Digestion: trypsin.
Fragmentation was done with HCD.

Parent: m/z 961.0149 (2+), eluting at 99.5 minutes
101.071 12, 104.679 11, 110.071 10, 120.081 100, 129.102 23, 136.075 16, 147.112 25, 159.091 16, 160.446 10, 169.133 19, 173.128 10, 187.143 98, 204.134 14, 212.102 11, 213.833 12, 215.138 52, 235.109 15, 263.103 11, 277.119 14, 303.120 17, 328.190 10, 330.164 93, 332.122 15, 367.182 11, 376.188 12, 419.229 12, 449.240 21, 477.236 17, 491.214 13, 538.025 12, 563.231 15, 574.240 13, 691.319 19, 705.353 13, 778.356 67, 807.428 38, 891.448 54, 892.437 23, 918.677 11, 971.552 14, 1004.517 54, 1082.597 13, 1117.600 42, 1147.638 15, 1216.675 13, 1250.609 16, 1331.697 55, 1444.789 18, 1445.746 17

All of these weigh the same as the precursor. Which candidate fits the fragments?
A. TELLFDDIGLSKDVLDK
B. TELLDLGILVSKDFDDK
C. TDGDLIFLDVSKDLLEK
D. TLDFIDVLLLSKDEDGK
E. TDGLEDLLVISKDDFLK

The answer is D, TLDFIDVLLLSKDEDGK.

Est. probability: 99%
Peak identities: 120.081 = imm(F), 129.102 = y1-H2O, 147.112 = y1, 187.143 = a2, 204.134 = y2, 215.138 = b2, 235.109 = internal DF-CO, 263.103 = internal DF, 330.164 = b3, 376.188 = internal LDF, 449.240 = a4, 477.236 = b4, 491.214 = internal DFID, 563.231 = y5, 691.319 = y6, 705.353 = b6, 778.356 = y7, 891.448 = y8, 1004.517 = y9, 1117.600 = y10, 1216.675 = y11, 1331.697 = y12, 1444.789 = y13